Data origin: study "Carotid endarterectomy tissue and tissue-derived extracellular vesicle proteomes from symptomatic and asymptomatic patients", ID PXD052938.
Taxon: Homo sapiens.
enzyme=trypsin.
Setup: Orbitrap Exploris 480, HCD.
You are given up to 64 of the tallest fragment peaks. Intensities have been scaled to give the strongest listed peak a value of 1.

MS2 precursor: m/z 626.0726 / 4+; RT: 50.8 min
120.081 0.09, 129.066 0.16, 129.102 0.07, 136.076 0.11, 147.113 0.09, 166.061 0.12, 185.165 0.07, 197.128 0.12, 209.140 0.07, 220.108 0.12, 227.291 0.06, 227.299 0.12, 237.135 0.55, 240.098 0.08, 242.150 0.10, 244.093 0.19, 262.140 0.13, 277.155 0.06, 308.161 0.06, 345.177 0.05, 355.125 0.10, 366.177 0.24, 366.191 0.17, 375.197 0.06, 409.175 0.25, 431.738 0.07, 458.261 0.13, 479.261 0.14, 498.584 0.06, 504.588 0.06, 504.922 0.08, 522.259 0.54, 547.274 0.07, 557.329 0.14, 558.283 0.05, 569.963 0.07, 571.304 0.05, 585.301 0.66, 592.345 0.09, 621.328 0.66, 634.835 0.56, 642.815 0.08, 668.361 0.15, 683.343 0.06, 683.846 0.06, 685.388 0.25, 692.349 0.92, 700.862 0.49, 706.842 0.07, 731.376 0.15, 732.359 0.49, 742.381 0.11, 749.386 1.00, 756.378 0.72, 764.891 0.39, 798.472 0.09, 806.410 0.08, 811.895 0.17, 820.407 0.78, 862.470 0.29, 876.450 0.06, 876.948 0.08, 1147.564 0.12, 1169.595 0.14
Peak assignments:
y1 147.11
y2 262.14
y3 409.18
y4 522.26
y5 621.33
y6 749.39
y6^2+ 375.20
y7 862.47
y7^2+ 431.74
b2 237.14
b3 366.18
b4 479.26
b5 592.35
b9 1169.60
b9^2+ 585.30
b10^2+ 634.84
b11^2+ 692.35
b12^2+ 756.38
b12^3+ 504.59
b13^2+ 820.41
b13^3+ 547.27
b14^2+ 876.95
y1-H2O 129.10
y3-CH4SO 345.18
y4-CH4SO 458.26
y5-CH4SO 557.33
y6-CH4SO 685.39
y6-NH3 732.36
y6-H2O^2+ 366.19
y7-CH4SO 798.47
b11-H2O^2+ 683.34
b13-NH3^2+ 811.90
a2 209.14
int(QI) 242.15
int(DQ) 244.09
immonium Y 136.08
b12^3+ isotope 504.92
b11-H2O^2+ isotope 683.85
Proposed sequence: VHELIERYEVDQQIQVLM[Oxidation]DK (0.99)
Theoretical neutral mass: 2500.2632 Da; Cleavages seen: 15 of 19; Protein: Apolipoprotein B-100 (APOB, P04114); Organism: Homo sapiens; Residues whose order the peaks leave open: V1-H2, E6-E9